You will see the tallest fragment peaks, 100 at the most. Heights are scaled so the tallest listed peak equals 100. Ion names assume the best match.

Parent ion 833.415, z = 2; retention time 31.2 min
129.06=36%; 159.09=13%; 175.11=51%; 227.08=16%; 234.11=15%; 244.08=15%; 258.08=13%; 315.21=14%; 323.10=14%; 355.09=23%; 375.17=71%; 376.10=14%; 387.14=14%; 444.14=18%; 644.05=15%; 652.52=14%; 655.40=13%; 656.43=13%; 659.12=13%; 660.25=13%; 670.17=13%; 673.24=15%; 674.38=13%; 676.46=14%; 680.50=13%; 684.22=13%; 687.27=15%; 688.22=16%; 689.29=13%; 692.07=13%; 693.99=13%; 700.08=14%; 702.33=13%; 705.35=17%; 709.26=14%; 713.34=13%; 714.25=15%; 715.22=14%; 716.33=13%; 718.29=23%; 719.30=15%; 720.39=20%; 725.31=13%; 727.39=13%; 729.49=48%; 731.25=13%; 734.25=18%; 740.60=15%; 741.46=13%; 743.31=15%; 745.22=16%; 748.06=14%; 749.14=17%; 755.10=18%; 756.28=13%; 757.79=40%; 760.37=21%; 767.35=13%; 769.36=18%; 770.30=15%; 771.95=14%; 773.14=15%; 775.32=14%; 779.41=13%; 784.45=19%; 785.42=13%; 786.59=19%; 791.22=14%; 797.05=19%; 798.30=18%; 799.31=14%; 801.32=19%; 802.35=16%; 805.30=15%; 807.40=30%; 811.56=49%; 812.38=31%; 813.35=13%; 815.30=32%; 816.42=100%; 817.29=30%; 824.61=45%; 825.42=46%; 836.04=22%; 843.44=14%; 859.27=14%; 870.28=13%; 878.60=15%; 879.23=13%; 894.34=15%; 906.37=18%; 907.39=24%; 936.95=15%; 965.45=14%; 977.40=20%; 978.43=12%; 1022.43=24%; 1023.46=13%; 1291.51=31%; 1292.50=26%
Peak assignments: 129.06: a(1), 175.11: y(1), 258.08: b(2), 375.17: y(3), 376.10: y(3) isotope, 444.14: b(3), 689.29: y(6), 743.31: y(7)-NH3, 760.37: y(7), 779.41: a(6), 807.40: b(6), 824.61: precursor-H2O++, 859.27: y(8), 906.37: b(7), 977.40: b(8), 978.43: b(8) isotope, 1022.43: y(9), 1023.46: y(9) isotope, 1291.51: b(11), 1292.50: b(11) isotope
First choice: RTE(+57.02)TVYVAQADAER
Confidence in the match: doubtful
Next best: (+57.02)-RTETVYVAQADAER [doubtful]
The site of the modification is ambiguous.

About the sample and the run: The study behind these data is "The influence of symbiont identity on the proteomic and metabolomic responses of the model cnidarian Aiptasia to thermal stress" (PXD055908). Species of origin: Exaiptasia diaphana. Experimental condition: material: host tissue fraction (symbionts removed). Protein cleavage by trypsin. Tandem mass spectra were obtained on Orbitrap Fusion Lumos by means of HCD fragmentation. Fragment masses are of low resolution, good to about 0.5 m/z.